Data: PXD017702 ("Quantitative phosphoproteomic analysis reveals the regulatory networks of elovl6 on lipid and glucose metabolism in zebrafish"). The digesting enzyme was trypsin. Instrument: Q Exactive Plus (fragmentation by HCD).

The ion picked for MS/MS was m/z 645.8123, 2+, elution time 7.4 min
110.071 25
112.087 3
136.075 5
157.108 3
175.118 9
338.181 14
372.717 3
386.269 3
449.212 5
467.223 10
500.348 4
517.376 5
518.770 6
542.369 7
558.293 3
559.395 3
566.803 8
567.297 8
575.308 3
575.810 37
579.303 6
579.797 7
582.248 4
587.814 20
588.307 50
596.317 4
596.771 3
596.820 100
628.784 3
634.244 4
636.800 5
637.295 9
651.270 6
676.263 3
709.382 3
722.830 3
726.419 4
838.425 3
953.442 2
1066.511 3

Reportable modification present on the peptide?
Yes, a TMT 6/10/11-plex tag on the N-terminus and phosphorylation on S3.

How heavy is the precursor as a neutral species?
Computed: 1289.610 Da. Method: (m/z − 1.00728) × 2.

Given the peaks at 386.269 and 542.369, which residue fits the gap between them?
gap=156.100; residue=arginine (R); residue mass=156.101

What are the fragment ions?
175.118 → y1 +R
338.181 → y2 +Y
467.223 → y3 +E
582.248 → y4 +D
386.269 → b1 +[+229.1629]-R
542.369 → b2 +R
953.442 → b5 +S[+79.9663]DE
157.108 → y1-H2O
449.212 → y3-H2O
651.270 → y5-H3PO4
726.419 → b4-H3PO4
596.820 → parent-H3PO4^2
636.800 → parent-H2O^2
637.295 → parent-NH3^2
112.087 → imm. R-NH3
136.075 → imm. Y

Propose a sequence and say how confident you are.
[+229.1629]-RRS[+79.9663]DEYR - 0.99

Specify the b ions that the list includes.
b1, b2 and b5.